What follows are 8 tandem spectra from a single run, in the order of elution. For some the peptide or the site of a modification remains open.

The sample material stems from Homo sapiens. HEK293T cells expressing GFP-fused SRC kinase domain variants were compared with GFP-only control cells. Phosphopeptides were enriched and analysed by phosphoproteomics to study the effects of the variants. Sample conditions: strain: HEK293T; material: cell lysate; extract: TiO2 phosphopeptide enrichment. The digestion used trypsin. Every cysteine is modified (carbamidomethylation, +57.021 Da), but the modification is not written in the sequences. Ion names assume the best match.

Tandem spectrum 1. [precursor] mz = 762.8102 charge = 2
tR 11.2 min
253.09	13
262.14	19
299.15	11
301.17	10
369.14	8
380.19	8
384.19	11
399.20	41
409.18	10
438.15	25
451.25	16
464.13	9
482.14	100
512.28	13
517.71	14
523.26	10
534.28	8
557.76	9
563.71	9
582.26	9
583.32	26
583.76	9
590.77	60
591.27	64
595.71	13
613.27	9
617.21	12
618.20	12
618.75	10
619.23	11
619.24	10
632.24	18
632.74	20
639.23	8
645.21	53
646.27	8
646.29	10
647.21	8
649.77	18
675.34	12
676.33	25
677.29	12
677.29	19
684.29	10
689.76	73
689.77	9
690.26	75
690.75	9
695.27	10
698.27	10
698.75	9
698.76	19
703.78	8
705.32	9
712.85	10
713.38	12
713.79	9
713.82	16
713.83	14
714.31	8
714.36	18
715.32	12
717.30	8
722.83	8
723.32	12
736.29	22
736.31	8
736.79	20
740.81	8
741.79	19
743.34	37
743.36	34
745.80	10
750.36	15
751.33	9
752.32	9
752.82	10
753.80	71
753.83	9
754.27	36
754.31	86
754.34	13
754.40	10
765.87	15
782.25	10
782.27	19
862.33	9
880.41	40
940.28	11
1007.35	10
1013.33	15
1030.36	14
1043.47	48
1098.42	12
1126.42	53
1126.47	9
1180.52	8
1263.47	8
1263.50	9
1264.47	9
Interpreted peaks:
- 253.09: internal HD
- 262.14: y2
- 399.20: y3
- 464.13: b3-H2O
- 482.14: b3
- 512.28: y4
- 563.71: b8++
- 582.26: y9-NH3++
- 583.32: y5
- 590.77: y9++
- 617.21: a4
- 632.24: b9++
- 632.74: b9++ iso1
- 645.21: b4
- 689.76: b10++
- 690.26: b10++ iso1
- 703.78: y10-NH3++
- 713.82: precursor-H3PO4++
- 743.36: y6
- 753.80: precursor-H2O++
- 754.27: a5
- 754.31: precursor-NH3++
- 782.27: b5
- 880.41: y7
- 1013.33: b7
- 1043.47: y8
- 1098.42: a8
- 1126.42: b8
- 1180.52: y9
- 1263.47: b9
- 1264.47: b9 iso1
Proposed peptides:
1. TY[Phospho]HYHCALHDK (confident, 99%)

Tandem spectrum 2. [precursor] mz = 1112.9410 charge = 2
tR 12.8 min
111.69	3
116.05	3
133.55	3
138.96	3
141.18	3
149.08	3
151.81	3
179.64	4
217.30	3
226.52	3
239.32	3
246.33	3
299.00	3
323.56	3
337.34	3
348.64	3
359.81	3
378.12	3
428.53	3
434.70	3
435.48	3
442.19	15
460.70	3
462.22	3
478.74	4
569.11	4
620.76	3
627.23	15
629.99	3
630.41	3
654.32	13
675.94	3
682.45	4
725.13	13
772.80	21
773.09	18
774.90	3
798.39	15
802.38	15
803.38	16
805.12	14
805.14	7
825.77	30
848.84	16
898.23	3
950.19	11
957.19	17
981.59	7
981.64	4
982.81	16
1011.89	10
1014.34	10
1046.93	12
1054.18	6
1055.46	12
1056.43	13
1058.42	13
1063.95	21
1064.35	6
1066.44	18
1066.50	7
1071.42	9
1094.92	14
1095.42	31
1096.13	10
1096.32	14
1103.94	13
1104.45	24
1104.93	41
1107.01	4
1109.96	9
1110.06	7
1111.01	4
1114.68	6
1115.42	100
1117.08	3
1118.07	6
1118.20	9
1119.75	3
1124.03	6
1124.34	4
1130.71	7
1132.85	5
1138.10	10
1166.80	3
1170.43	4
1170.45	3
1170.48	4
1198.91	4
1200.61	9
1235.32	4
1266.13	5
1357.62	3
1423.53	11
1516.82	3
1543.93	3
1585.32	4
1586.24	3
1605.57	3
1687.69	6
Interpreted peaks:
- 442.19: b4
- 802.38: y8
- 848.84: y20++
- 1055.46: b13
- 1063.95: precursor-H3PO4++
- 1095.42: b14-NH3
- 1103.94: precursor-H2O++
- 1104.45: precursor-NH3++
- 1170.43: y12
- 1423.53: b17
Proposed peptides:
1. QPESSPGGGSGGGGGSS[Phospho]PGEADTGR (possible, 50%)
2. QPESSPGGGSGGGGGS[Phospho]SPGEADTGR (unlikely, 10%)
3. other (possible, 40%)

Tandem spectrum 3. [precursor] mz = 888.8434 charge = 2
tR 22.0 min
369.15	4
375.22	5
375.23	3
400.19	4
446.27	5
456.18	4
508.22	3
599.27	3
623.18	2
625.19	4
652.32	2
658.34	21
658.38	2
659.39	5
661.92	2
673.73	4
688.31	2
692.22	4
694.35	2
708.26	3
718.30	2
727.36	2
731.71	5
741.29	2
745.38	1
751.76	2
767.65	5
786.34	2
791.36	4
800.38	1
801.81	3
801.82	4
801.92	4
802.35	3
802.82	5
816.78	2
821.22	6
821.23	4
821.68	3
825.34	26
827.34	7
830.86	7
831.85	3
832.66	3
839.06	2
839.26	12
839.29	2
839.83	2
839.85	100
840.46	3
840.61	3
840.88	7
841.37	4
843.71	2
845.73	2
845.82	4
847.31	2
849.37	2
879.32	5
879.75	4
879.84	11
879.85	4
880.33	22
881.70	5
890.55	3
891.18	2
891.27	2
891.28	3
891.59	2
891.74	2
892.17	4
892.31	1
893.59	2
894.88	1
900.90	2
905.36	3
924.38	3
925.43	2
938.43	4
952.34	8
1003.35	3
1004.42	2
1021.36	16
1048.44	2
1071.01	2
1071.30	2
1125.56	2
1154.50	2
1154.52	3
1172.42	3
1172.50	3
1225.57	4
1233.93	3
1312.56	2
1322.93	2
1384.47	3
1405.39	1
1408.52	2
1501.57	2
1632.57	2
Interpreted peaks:
- 369.15: b4
- 375.23: y3
- 446.27: y4
- 456.18: b5
- 623.18: b6
- 658.34: y6
- 727.36: y7-H3PO4
- 801.81: y14++
- 825.34: y7
- 839.26: b8
- 839.85: precursor-H3PO4++
- 879.84: precursor-H2O++
- 880.33: precursor-NH3++
- 938.43: y8
- 952.34: b9
- 1021.36: b10-H3PO4
- 1154.50: y10
Proposed peptides:
1. SSGHSS[Phospho]SELS[Phospho]PDAVEK (probable, 85%)
2. SSGHS[Phospho]SSELS[Phospho]PDAVEK (unlikely, 10%)

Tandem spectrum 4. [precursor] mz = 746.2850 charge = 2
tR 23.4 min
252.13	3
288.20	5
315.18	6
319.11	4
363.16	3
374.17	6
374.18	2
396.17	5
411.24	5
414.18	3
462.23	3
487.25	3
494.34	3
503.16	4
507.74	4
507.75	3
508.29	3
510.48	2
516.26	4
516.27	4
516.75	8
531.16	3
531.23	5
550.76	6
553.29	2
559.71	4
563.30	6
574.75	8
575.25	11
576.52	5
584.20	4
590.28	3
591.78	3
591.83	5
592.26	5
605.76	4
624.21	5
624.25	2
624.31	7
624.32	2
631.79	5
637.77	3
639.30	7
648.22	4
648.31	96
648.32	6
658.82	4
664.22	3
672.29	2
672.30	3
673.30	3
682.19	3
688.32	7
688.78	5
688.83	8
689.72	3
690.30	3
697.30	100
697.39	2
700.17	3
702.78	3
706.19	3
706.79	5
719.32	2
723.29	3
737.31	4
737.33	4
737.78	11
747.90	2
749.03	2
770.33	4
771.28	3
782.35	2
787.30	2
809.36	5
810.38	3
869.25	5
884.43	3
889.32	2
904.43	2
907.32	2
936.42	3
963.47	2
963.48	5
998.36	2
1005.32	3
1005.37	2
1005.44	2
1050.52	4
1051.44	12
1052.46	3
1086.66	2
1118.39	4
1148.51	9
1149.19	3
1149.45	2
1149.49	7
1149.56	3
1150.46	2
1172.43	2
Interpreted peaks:
- 374.18: b3
- 487.25: b4
- 503.16: y9++
- 559.71: y10++
- 584.20: y6-H3PO4
- 624.21: y11++
- 624.25: b12-H3PO4++
- 624.31: b5
- 664.22: b12-H2O++
- 682.19: y6
- 697.30: precursor-H3PO4++
- 737.78: precursor-NH3++
- 810.38: b7
- 907.32: y9-H3PO4
- 936.42: b9-H3PO4
- 1005.32: y9
- 1118.39: y10
- 1149.45: y11-H3PO4
- 1150.46: y11-H3PO4 iso1
Proposed peptides:
1. LMELHGEGS[Phospho]SS[Phospho]GK (unlikely, 35%)
2. LMELHGEGS[Phospho]S[Phospho]SGK (unlikely, 30%)
3. LMELHGEGSS[Phospho]S[Phospho]GK (unlikely, 30%)

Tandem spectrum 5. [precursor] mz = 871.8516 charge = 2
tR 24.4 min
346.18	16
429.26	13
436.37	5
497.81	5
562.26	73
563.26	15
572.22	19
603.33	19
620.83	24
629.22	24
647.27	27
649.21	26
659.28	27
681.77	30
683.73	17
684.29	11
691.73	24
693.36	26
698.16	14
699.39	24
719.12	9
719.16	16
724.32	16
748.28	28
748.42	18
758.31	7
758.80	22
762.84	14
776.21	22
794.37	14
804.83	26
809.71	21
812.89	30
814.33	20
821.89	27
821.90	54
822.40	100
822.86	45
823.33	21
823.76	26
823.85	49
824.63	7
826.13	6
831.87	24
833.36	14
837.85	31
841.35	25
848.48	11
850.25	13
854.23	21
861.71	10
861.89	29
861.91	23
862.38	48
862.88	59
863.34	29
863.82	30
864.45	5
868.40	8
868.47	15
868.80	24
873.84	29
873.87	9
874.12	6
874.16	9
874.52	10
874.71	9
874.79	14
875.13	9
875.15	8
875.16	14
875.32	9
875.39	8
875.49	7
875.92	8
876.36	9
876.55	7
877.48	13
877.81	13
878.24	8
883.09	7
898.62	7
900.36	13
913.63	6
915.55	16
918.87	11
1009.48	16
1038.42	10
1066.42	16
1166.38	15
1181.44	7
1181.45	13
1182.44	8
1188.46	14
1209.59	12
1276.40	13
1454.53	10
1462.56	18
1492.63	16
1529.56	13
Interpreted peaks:
- 346.18: y3
- 562.26: y5
- 659.28: y6-H2O
- 724.32: b6
- 822.86: precursor-H3PO4++
- 863.34: precursor-NH3++
- 1038.42: a8
- 1066.42: b8
- 1181.44: b9
- 1182.44: b9 iso1
- 1454.53: b12
- 1529.56: y12
Proposed peptides:
1. RGPGLY[Phospho]Y[Phospho]VDSEGNR (probable, 90%)

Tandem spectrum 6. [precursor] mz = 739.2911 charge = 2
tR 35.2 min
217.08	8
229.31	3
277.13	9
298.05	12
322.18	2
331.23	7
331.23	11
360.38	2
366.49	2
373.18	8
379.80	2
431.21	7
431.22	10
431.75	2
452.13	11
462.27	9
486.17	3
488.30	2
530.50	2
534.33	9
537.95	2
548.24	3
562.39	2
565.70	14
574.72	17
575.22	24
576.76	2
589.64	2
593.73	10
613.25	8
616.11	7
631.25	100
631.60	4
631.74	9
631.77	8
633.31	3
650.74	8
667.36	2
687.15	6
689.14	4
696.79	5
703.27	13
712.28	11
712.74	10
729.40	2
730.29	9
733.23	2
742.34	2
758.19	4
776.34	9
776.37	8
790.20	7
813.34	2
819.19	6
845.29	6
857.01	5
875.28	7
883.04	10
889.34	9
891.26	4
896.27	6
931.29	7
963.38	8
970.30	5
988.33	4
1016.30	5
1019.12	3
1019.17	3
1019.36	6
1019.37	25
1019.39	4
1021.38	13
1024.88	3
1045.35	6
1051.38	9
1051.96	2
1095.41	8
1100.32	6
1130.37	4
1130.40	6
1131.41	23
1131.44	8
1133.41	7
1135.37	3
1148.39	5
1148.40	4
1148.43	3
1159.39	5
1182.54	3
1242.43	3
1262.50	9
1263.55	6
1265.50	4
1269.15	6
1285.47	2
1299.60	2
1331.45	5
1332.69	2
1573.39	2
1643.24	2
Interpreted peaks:
- 217.08: b2
- 331.23: y3
- 462.27: y4
- 565.70: y8-H2O++
- 616.11: internal EY[Phospho]Y[Phospho]
- 631.25: y9++
- 689.14: internal Y[Phospho]Y[Phospho]AM
- 730.29: precursor-H2O++
- 776.34: y6
- 1016.30: b7
- 1019.37: y7
- 1130.40: y8-H2O
- 1148.40: y8
- 1242.43: b9-H2O
- 1331.45: b10
Proposed peptides:
1. SEIEY[Phospho]Y[Phospho]AMLAK (confident, 99%)

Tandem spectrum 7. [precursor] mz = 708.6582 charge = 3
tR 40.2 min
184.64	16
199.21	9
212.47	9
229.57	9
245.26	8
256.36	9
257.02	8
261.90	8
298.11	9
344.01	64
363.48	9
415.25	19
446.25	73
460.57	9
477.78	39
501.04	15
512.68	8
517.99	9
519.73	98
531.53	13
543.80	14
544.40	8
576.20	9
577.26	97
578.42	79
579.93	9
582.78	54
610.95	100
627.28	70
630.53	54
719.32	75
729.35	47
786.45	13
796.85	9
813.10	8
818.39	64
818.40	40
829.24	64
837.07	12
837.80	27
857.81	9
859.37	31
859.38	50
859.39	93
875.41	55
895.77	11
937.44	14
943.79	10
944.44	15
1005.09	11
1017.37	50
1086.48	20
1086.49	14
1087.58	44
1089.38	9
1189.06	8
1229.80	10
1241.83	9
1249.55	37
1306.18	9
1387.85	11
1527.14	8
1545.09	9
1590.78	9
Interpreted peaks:
- 446.25: y4
- 577.26: y10++
- 729.35: b5
- 818.39: y7
- 875.41: y8
- 1086.49: b8
- 1249.55: b9
Proposed peptides:
1. KFY[Phospho]PLEIDYGQDEEAVK (probable, 90%)

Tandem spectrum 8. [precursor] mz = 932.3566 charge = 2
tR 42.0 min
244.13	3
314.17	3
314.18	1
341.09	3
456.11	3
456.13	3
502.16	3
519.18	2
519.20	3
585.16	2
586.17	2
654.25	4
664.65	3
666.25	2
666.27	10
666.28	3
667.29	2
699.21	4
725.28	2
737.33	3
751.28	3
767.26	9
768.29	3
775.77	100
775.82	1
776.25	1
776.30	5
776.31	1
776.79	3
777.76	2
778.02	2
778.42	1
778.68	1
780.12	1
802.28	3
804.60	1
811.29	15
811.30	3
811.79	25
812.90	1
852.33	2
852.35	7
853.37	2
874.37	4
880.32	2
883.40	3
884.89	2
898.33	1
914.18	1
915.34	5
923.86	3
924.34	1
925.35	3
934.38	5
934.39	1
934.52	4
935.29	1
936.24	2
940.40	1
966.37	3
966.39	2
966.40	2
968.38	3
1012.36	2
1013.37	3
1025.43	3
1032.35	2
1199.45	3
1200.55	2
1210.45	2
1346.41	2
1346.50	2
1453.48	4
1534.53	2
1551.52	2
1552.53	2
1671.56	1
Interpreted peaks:
- 314.17: b3
- 341.09: internal PY[Phospho]
- 519.20: y3
- 585.16: internal PY[Phospho]DE
- 654.25: b5
- 666.27: y4
- 699.21: internal PY[Phospho]DEN
- 751.28: b6-H2O
- 767.26: y10-NH3++
- 775.77: y10++
- 802.28: y11-H2O++
- 811.29: y11++
- 811.79: y11++ iso1
- 852.35: y5
- 880.32: b7-H2O
- 898.33: b7
- 966.39: y6
- 1012.36: b8
- 1210.45: y8
- 1453.48: y9
- 1671.56: b12-H2O
Proposed peptides:
1. ELAPY[Phospho]DENWFY[Phospho]TR (confident, 99%)